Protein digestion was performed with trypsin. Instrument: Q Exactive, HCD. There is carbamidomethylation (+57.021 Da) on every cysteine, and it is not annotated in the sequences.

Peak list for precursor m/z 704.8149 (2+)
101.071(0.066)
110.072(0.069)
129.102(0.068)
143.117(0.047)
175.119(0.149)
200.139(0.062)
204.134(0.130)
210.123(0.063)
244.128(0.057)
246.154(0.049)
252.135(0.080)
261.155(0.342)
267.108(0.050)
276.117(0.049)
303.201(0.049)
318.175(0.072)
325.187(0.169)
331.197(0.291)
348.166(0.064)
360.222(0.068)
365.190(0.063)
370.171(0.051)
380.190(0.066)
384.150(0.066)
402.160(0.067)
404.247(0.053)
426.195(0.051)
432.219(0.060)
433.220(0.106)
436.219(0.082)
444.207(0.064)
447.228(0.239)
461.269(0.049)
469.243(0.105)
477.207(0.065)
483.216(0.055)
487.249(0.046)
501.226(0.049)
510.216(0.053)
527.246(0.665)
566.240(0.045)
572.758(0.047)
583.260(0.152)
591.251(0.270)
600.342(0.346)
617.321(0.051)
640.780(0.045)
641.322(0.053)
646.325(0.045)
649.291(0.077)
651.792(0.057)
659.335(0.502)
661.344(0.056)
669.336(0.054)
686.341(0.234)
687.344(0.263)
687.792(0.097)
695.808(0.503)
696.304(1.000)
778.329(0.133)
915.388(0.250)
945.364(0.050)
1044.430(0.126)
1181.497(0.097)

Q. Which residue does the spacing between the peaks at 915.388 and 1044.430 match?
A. Measured gap 129.042 versus residue mass 129.043: a match to glutamate (E).

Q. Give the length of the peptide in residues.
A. Number of residues: 12.

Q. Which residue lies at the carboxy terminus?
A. It is arginine (R).

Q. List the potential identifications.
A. QVHEHESDNGTR (prob. 99%)

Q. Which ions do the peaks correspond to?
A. a1 at 101.071, H immonium at 110.072, y1 at 175.119, a2 at 200.139, b2-H2O at 210.123, b3-NH3 at 348.166, b3 at 365.190, y4 at 447.228, b4-NH3 at 477.207, y10++ at 591.251, y11++ at 640.780, y6 at 649.291, p-H2O++ at 695.808, p-NH3++ at 696.304, y7 at 778.329, y8 at 915.388, b8-NH3 at 945.364, y9 at 1044.430, y10 at 1181.497

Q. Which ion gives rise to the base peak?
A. Identity of m/z 696.304: p-NH3++ - the whole peptide after loss of ammonia.

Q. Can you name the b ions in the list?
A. b3.

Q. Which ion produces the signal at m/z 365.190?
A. The signal at m/z 365.190 is annotated b3: the first 3 residues (QVH), charge 1+.